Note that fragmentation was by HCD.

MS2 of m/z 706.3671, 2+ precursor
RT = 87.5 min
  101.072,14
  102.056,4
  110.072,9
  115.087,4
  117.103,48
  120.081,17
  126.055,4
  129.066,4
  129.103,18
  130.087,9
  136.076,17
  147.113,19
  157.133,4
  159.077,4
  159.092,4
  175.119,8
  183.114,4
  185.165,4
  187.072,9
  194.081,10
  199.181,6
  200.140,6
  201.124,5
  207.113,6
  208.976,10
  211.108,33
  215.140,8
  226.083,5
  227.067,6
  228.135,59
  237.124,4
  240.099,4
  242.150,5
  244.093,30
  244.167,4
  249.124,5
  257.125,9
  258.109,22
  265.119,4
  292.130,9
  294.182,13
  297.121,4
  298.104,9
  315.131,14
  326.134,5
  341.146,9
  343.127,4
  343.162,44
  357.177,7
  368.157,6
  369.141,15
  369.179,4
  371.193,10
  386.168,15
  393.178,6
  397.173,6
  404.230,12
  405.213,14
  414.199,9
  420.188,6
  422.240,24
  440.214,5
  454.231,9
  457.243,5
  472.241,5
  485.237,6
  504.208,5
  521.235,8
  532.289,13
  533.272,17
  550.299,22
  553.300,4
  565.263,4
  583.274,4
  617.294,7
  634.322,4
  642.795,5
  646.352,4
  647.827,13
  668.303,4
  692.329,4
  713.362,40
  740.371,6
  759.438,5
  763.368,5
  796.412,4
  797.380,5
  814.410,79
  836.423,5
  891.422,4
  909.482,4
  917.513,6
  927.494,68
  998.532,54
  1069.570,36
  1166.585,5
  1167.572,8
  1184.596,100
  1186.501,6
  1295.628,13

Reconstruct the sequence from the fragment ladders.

Precursor (2+) at m/z 706.3671: neutral mass 1410.720 Da.

In the y series, reading runs from the C-terminus and begins at water plus a proton (19.018):
y1 147.113: +128.095 = K
y2 294.182: +147.069 = F
y3 422.240: +128.058 = Q
y4 550.299: +128.059 = Q
y5 713.362: +163.063 = Y
y6 814.410: +101.048 = T
y7 927.494: +113.084 = L/I
y8 998.532: +71.038 = A
y9 1069.570: +71.038 = A
y10 1184.596: +115.026 = D
Intact peptide (MH+) less the final y ion: 227.13 = a gap (could be A + R, or L/I + N, or Q + V, in either order)

Starting from a proton (1.007), the b series reads from the N-terminus:
b2 228.135: +227.128 = a gap (could be A + R, or L/I + N, or Q + V, in either order)
b3 343.162: +115.027 = D
b4 414.199: +71.037 = A
b5 485.237: +71.038 = A

Partial sequence: [227.128]DAALTYQQFK. I and L are not distinguished.

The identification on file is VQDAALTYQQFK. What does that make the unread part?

227.128: VQ, 227.127 by calculation
Peptide mass: 1410.714 Da (calculated).

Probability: 99%
Peak labels:
147.113	y1+ +K
294.182	y2+ +F
422.240	y3+ +Q
550.299	y4+ +Q
713.362	y5+ +Y
814.410	y6+ +T
927.494	y7+ +L
998.532	y8+ +A
1069.570	y9+ +A
1184.596	y10+ +D
228.135	b2+ +VQ
343.162	b3+ +D
414.199	b4+ +A
485.237	b5+ +A
129.103	y1-H2O+
130.087	y1-NH3+
404.230	y3-H2O+
405.213	y3-NH3+
532.289	y4-H2O+
533.272	y4-NH3+
797.380	y6-NH3+
909.482	y7-H2O+
1166.585	y10-H2O+
1167.572	y10-NH3+
1295.628	y11-NH3+
647.827	y11-H2O++
211.108	b2-NH3+
326.134	b3-NH3+
397.173	b4-NH3+
200.140	a2+
457.243	a5+
159.077	internal-DA-CO
187.072	internal-DA
215.140	internal-LT
237.124	internal-TY-CO
244.093	internal-QD
257.125	internal-QQ
258.109	internal-DAA
265.119	internal-TY
292.130	internal-YQ
315.131	internal-QDA
371.193	internal-DAAL
386.168	internal-QDAA
393.178	internal-TYQ
420.188	internal-YQQ
521.235	internal-TYQQ
101.072	imm Q
120.081	imm F
136.076	imm Y